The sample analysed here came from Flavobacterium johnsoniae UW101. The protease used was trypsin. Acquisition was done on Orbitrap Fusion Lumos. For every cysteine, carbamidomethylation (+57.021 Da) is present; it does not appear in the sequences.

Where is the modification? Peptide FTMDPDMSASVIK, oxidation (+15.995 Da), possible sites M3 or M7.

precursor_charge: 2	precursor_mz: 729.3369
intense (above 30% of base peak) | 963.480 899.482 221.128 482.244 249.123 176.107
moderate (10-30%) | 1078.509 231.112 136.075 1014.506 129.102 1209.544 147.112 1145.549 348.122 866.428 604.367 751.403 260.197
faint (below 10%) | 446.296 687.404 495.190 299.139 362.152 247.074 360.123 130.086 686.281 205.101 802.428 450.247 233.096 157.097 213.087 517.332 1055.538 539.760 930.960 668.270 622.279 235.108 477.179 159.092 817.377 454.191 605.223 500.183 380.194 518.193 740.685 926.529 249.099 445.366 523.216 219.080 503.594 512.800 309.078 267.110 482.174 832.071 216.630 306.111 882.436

y9^2 at 482.244, y9 at 963.480 and y10 at 1078.509 will fit M7 but will not fit M3. The site of modification is M7; the peptide is FTMDPDM[+15.9949]SASVIK.

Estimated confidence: very high
Peak labels: 147.112 [y1], 260.197 [y2], 446.296 [y4], 517.332 [y5], 604.367 [y6], 751.403 [y7], 866.428 [y8], 963.480 [y9], 482.244 [y9^2], 1078.509 [y10], 539.760 [y10^2], 1209.544 [y11], 249.123 [b2], 495.190 [b4], 129.102 [y1-18], 130.086 [y1-17], 687.404 [y7-64], 802.428 [y8-64], 899.482 [y9-64], 450.247 [y9-64^2], 1014.506 [y10-64], 1145.549 [y11-64], 231.112 [b2-18], 362.152 [b3-18], 477.179 [b4-18], 221.128 [a2], 205.101 [internal TM-28], 213.087 [internal DP], 219.080 [internal MD-28], 233.096 [internal TM], 247.074 [internal MD], 306.111 [internal M[+15.9949]SA], 348.122 [internal TMD], 360.123 [internal PDM[+15.9949]], 518.193 [internal PDM[+15.9949]SA], 605.223 [internal PDM[+15.9949]SAS]